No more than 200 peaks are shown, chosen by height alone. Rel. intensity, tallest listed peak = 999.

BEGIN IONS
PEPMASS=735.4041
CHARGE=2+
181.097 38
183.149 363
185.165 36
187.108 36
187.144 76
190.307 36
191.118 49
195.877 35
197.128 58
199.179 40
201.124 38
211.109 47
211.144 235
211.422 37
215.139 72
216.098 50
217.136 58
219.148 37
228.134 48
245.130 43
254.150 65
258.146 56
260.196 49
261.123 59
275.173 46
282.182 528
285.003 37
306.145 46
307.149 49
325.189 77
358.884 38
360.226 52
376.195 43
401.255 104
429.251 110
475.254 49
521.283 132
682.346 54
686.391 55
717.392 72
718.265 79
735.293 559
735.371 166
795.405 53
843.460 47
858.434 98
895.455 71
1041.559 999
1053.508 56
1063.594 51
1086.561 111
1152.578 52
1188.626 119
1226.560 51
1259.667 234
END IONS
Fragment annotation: y3 at 360.226, y4 at 475.254, y10 at 1041.559, y10 2+ at 521.283, y11 at 1188.626, y12 at 1259.667, b2 at 211.144, b3 at 282.182, b4 at 429.251, a2 at 183.149, a4 at 401.255, int. GGL at 228.134, int. FP at 245.130, int. PGGL at 325.189
Candidate peptides:
  PIAFPGGLLEDNVK (0.90)
Modified residues: none | Calculated mass: 1468.7926 Da | Mass error: +0.7 ppm | Cleavages seen: 5 of 13 | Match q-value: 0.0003 | Protein match: Multifunctional protein URA2 (URA2, P07259) | Protein's organism: Saccharomyces cerevisiae | Order not fixed by the main ion series: P1-I2, P5-E10, N12-K14

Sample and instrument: Sample: Saccharomyces cerevisiae. Experimental condition: material: affinity pull-down eluate. Proteolytic enzyme: trypsin. The instrument was Orbitrap Fusion Lumos. The peak lists were processed by MaxQuant, which moves fragments of known charge to their 1+ m/z.